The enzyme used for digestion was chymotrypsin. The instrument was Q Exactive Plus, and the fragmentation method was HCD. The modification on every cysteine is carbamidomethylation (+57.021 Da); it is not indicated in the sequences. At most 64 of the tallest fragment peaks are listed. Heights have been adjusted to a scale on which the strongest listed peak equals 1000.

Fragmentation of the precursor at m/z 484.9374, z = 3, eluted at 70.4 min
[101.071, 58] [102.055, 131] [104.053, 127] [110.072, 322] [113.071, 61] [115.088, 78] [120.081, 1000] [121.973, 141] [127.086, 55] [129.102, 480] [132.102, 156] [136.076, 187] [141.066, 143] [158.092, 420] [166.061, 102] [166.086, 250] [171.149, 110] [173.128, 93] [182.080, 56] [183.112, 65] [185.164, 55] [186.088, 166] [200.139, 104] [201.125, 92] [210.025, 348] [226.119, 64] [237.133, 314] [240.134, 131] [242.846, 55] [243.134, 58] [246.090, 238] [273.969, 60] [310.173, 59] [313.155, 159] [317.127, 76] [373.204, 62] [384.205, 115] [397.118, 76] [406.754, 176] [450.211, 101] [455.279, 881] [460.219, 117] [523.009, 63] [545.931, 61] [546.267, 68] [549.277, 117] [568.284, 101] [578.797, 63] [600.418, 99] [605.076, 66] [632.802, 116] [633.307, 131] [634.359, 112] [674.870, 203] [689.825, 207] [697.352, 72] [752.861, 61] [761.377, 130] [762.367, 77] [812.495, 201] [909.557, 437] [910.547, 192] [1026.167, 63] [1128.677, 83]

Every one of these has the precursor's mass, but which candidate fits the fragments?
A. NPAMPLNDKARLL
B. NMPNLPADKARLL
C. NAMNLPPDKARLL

C; NAMNLPPDKARLL. Matched b and y ion counts: 2 for A, 3 for B and 9 for C.

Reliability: 0.99
Peak identities: 104.053 Imm-M, 132.102 y_1, 158.092 a_2, 186.088 b_2, 317.127 b_3, 406.754 y_7++, 455.279 y_8++, 600.418 y_5, 634.359 y_11++, 812.495 y_7, 909.557 y_8